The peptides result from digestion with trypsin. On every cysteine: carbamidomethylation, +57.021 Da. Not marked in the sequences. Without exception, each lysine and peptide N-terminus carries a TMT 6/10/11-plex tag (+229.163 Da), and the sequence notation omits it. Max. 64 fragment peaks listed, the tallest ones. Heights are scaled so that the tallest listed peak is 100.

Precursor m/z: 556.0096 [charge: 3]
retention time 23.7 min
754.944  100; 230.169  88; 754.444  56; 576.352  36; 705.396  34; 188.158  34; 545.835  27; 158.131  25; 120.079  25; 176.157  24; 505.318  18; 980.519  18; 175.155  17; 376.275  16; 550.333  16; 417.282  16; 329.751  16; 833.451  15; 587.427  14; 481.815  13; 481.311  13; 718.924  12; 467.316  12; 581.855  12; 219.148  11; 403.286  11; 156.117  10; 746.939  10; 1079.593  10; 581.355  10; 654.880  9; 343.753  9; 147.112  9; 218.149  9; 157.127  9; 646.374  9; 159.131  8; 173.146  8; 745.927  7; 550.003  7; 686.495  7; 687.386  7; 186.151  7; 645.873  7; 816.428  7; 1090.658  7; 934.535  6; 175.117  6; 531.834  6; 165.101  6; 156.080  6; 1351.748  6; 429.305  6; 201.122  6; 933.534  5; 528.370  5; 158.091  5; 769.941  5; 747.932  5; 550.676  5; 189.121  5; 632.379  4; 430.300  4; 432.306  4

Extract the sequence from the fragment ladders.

Converting the precursor at m/z 556.0096 (3+) to neutral mass gives 1665.007 Da.

y ladder, starting at 19.018 for water plus a proton, read from the C-terminus:
y1 376.275: +357.257 = K(+229.16)
y2 505.318: +129.043 = E
y3 576.352: +71.034 = A
y4 705.396: +129.044 = E
y5 833.451: +128.055 = Q
y6 980.519: +147.068 = F
y7 1079.593: +99.074 = V
From the final y ion to the whole peptide (MH+): 586.42 = K(+229.16) with the terminal +229.16

b series, N-terminal end first, starting from the mass of a proton (1.007):
b1 587.427: +586.420 = K(+229.16) with the terminal +229.16
b2 686.495: +99.068 = V
b(n) 1090.658: +404.163 = an unread stretch
Whole peptide (MH+, less water) minus the last b ion: 557.35 = an unread stretch

With a calculated mass of 1665.007 Da, KVFQEAEK is the matched peptide.

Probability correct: 0.99
Peak assignments: 120.079: imm(F), 230.169: tag ion, 343.753: b2^2, 376.275: y1, 417.282: b3^2, 481.311: b4^2, 481.815: b4^2 M+1, 505.318: y2, 545.835: b5^2, 550.003: precursor-H2O^3, 550.333: precursor-NH3^3, 576.352: y3, 581.355: b6^2, 581.855: b6^2 M+1, 587.427: b1, 645.873: b7^2, 646.374: b7^2 M+1, 686.495: b2, 687.386: y4-H2O, 705.396: y4, 816.428: y5-NH3, 833.451: y5, 980.519: y6, 1079.593: y7, 1090.658: b5